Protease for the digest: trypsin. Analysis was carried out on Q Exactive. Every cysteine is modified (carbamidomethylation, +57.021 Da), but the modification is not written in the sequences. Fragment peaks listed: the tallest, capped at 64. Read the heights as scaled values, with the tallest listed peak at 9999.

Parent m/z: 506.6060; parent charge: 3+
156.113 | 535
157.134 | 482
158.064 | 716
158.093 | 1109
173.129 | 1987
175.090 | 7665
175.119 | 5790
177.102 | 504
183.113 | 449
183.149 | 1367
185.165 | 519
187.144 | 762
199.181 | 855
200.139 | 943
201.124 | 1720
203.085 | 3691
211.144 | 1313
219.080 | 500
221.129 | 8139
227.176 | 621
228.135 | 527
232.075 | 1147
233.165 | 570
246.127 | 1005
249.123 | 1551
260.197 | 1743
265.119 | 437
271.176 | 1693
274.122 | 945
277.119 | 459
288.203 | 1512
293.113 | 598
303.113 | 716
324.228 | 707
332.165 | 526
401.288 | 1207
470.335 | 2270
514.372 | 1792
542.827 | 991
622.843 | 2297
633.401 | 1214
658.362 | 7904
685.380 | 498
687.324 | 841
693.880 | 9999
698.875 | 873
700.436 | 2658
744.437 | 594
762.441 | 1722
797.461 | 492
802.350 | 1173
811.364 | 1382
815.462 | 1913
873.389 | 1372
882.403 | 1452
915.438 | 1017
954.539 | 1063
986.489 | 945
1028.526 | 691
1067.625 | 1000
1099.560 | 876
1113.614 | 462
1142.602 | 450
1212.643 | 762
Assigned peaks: 175.12: y1, 288.20: y2, 401.29: y3, 514.37: y4, 700.44: y6, 815.46: y7, 542.83: y9^2+, 622.84: y10^2+, 658.36: y11^2+, 693.88: y12^2+, 203.09: b2, 274.12: b3, 158.09: y1-NH3, 271.18: y2-NH3, 954.54: y8-NH3, 1067.63: y9-NH3, 175.09: a2, 246.13: a3, 199.18: internal II-CO, 227.18: internal II, 232.08: internal AC, 303.11: internal AAC
Proposed peptides:
* MAACLRDGEIILR (99%)
Chemical formula: C63H112N20O19S2
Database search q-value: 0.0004
Neutral mass: 1516.796 Da